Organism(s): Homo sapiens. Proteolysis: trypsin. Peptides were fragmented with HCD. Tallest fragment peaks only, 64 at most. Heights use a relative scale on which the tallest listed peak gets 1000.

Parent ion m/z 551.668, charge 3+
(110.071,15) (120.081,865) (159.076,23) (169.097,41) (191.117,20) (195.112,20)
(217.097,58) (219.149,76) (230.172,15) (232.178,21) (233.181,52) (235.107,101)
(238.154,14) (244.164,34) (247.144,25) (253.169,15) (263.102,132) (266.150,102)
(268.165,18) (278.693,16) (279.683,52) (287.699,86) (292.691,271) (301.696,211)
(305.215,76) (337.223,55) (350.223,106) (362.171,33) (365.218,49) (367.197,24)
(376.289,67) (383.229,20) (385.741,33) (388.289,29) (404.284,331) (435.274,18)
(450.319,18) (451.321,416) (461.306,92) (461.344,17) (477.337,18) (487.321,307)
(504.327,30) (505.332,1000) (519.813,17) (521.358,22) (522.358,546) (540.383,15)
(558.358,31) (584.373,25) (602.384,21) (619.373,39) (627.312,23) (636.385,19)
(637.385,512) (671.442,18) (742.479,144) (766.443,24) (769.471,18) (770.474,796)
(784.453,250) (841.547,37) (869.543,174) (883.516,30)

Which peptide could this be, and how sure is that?
1) (+304.21)-VTPPAVFDAK(+304.21) (0.99)

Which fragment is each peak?
y(1) (451.32), y(2) (522.36), y(3) (637.39), y(4) (784.45), y(5) (883.52), b(1) (404.28), b(2) (505.33), b(3) (602.38), b(5) (770.47), b(6) (869.54), y(2)-NH3^2 (253.17), y(3)-H2O (619.37), y(4)-H2O (766.44), b(2)-H2O (487.32), b(3)-H2O (584.37), a(1) (376.29), a(2) (477.34), a(5) (742.48), a(6) (841.55), int PA (169.10), int PP (195.11), int VF-CO (219.15), int FD-CO (235.11), int VF (247.14), int FD (263.10), int PPA (266.15), int PAV (268.17), int VFD (362.17), int PPAV (365.22), int TPPA (367.20), int PPAVFD (627.31), Imm-F (120.08), tag ion (305.22)